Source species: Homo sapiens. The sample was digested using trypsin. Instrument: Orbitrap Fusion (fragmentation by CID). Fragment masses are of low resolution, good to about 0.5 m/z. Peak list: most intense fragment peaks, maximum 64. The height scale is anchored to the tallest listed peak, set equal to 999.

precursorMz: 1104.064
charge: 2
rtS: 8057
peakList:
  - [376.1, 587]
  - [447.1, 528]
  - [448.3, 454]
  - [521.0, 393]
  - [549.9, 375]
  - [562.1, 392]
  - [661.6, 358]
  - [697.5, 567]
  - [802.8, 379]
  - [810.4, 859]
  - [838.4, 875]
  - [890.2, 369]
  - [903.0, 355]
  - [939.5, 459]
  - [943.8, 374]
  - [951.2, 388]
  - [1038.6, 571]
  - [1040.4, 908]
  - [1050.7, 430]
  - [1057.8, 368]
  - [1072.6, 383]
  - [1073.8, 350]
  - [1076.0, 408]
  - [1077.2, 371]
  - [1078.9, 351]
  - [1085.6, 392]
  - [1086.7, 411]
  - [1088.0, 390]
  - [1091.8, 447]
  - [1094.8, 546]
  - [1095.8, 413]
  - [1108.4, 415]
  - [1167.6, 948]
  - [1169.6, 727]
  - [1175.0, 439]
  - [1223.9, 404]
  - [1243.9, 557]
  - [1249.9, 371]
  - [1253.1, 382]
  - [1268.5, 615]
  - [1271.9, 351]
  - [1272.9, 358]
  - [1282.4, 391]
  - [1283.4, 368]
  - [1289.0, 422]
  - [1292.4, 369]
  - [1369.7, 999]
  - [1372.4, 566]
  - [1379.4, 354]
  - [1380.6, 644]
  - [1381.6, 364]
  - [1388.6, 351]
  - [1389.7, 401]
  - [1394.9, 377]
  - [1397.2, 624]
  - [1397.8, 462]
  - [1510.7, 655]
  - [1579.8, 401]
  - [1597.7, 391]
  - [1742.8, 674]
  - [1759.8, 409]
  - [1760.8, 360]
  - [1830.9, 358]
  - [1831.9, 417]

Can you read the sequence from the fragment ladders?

With m/z 1104.064 and charge 2+, the precursor has a neutral mass of 2206.113 Da.

y-ion ladder, read starting at the C-terminus, from H2O plus a proton (19.018):
y1 376.1: +357.1 = K(+229.16)
y2 447.1: +71.0 = A
y4 697.5: +250.4 = maybe H + L/I, or S + Y; order not shown
y5 810.4: +112.9 = L/I
y6 939.5: +129.1 = E
y7 1038.6: +99.1 = V
y8 1167.6: +129.0 = E
y10 1369.7: +202.1 = maybe A + M, or D + S, or T + T; order not shown
y ion 1759.8: +390.1 = a gap, left open
y ion 1830.9: +71.1 = A
The gap from the last y ion to the whole peptide (MH+) is 376.2, which corresponds to F with the terminal +229.16

Series: b; read from: N-terminus; start: a proton (1.007):
b ion 838.4: +837.4 = a gap, left open
b ion 1040.4: +202.0 = maybe A + M, or D + S, or T + T; order not shown
b ion 1169.6: +129.2 = E
b ion 1268.5: +98.9 = V
b ion 1510.7: +242.2 = maybe E + L/I, or N + Q; order not shown
b ion 1597.7: +87.0 = S
What is left from the last b ion to MH+ less water: 591.4 = a gap, left open

b 1597.7 plus y 447.1 differs from the neutral mass plus two protons by 163.3 = Y

Result: (tmt)-FA{390.1}{202.0}EVELSYAK(tmt), incomplete where a mass is shown. L is written for L/I.

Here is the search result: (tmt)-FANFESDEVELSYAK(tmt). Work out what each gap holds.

390.1: NFE, 390.154 by calculation
202.0: SD, 202.059 by calculation
The peptide's calculated mass is 2206.120 Da.

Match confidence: 99%
Explained peaks:
| m/z | ion |
|---|---|
| 376.1 | y1 |
| 447.1 | y2 |
| 697.5 | y4 |
| 810.4 | y5 |
| 838.4 | b5 |
| 939.5 | y6 |
| 1038.6 | y7 |
| 1040.4 | b7 |
| 1094.8 | precursor-H2O^2+ |
| 1167.6 | y8 |
| 1169.6 | b8 |
| 1268.5 | b9 |
| 1369.7 | y10 |
| 1510.7 | b11 |
| 1597.7 | b12 |
| 1742.8 | b13-H2O or y13-NH3 |
| 1759.8 | y13 |
| 1830.9 | y14 |
| 1831.9 | y14 isotope |